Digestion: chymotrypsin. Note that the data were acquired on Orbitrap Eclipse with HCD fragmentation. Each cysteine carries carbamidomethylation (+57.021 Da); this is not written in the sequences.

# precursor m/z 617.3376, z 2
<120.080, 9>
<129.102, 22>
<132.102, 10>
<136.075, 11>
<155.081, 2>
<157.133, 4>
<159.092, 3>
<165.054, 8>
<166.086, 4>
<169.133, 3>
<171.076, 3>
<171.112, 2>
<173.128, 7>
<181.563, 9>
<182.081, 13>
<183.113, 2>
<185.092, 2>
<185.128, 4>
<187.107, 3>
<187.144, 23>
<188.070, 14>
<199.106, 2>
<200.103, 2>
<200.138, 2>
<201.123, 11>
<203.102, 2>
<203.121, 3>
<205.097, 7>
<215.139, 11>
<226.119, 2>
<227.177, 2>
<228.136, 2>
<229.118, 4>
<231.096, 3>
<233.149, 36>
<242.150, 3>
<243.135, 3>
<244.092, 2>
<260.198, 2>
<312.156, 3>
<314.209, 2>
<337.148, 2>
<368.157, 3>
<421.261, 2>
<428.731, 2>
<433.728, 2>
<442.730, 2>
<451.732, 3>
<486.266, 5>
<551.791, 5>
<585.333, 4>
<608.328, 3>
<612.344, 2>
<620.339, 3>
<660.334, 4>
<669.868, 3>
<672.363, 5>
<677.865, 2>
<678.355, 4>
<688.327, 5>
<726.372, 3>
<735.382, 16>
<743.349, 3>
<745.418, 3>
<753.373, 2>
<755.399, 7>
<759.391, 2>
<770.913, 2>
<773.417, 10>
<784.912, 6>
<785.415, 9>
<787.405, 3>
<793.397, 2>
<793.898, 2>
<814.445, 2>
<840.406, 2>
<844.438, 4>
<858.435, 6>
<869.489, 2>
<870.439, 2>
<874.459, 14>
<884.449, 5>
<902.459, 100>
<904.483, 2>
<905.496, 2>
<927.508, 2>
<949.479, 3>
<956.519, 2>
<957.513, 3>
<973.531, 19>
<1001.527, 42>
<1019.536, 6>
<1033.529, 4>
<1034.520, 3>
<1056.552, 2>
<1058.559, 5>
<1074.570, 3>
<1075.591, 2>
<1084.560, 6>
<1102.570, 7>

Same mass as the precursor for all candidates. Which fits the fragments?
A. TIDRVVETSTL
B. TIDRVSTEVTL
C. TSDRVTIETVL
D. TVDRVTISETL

B
How many b and y ions does each candidate match? 9 for A, 13 for B, 7 for C and 7 for D.

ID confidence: 99%
Fragment matches: 902.459 is b8 | 1001.527 is b9 | 233.149 is y2 | 187.144 is a2 | 973.531 is a9 | 874.459 is a8 | 215.139 is b2 | 201.123 is int. VT | 132.102 is y1 | 773.417 is b7 | 1102.570 is b10 | 755.399 is b7-H2O | 173.128 is int. VT-CO | 1019.536 is y9 | 1084.560 is b10-H2O | 551.791 is b10++ | 672.363 is b6 | 486.266 is b4 | 884.449 is b8-H2O | 229.118 is int. ID | 585.333 is b5 | 187.107 is int. VS | 608.328 is prec-H2O++ | 745.418 is a7 | 312.156 is b3-H2O | 451.732 is b8++ | 231.096 is int. TE | 203.102 is int. TE-CO | 183.113 is int. VT-H2O | 314.209 is y3-H2O | 442.730 is b8-H2O++